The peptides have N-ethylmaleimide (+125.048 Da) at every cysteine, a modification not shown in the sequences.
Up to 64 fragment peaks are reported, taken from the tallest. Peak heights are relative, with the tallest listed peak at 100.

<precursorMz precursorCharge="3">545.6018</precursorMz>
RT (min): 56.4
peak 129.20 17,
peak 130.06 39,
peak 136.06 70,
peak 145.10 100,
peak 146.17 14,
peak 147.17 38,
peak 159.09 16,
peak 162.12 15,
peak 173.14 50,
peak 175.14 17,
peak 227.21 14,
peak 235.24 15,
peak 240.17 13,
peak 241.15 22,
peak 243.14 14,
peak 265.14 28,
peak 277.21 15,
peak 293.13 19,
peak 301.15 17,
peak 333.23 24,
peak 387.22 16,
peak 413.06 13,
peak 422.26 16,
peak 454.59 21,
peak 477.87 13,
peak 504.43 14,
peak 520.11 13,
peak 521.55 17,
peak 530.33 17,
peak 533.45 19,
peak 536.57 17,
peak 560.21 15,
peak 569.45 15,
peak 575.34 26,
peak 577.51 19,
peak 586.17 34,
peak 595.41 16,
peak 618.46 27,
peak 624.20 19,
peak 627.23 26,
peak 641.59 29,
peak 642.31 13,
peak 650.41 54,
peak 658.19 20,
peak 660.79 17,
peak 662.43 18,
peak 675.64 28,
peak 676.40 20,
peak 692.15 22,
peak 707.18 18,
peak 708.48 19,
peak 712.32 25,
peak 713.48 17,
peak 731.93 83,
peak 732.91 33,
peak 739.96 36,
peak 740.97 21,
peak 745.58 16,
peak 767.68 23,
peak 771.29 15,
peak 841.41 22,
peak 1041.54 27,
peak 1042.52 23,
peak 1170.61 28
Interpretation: TAYEESLEHLESVK, probability 99%
Elemental formula: C71H111N17O27
Theoretical neutral mass: 1633.7835 Da
Mass error: +0.0 ppm
Share of listed intensity explained: 43%
Bonds covered: 11 of 13
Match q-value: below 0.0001
Protein: Putative uncharacterized protein MYH16 (MYH16, Q9H6N6)
Residues the ladder does not order: L10-E11, S12-V13
Identified fragments: 147.17 [y1] | 333.23 [y3] | 575.34 [y5] | 712.32 [y6] | 841.41 [y7] | 477.87 [y8^2] | 1041.54 [y9] | 521.55 [y9^2] | 1170.61 [y10] | 586.17 [y10^2] | 650.41 [y11^2] | 731.93 [y12^2] | 767.68 [y13^2] | 173.14 [b2] | 130.06 [y1-NH3] | 145.10 [a2] | 136.06 [imm. Y]

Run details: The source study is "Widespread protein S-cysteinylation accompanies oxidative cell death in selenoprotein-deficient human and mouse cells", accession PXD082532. The study's record names Homo sapiens and Mus musculus. Experimental condition: extract: in-gel tryptic digest. Proteins were cut into peptides with trypsin. Instrument: Orbitrap Fusion Lumos, HCD. Fragment m/z values are accurate only to about 0.5.